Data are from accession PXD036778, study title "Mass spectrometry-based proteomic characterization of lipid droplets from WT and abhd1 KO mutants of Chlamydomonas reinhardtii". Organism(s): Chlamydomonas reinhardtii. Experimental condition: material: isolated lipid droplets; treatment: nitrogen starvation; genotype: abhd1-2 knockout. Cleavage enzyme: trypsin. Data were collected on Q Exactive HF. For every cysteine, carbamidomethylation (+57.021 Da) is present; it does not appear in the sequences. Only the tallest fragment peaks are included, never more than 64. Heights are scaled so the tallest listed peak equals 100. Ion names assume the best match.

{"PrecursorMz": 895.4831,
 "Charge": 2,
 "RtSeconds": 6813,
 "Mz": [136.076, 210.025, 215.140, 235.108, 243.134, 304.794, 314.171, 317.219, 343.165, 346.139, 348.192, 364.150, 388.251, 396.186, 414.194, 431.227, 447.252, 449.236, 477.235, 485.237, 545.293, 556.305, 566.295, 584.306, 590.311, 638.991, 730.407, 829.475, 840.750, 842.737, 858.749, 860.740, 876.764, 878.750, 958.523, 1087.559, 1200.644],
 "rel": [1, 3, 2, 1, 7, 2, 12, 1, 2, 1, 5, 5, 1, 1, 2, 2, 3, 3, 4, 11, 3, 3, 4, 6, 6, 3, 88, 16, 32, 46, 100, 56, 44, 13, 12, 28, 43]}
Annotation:
y8	730.407
y12	1200.644
y11	1087.559
y9	829.475
b3	314.171
y10	958.523
internal PSGTAA	485.237
b2	243.134
b5	590.311
internal AYL	348.192
internal EAY	364.150
b4	477.235
a4	449.236
a2	215.140
internal PSGTA	414.194
y4	388.251
internal EAY-H2O	346.139
y3	317.219
immonium Y	136.076
Top hit: LEAYLLEEVPSGTAAVK - 99%
Molecular formula: C81H132N18O27 | Monoisotopic mass: 1788.9509 Da | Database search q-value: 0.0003 | Measured neutral mass: 1788.952 Da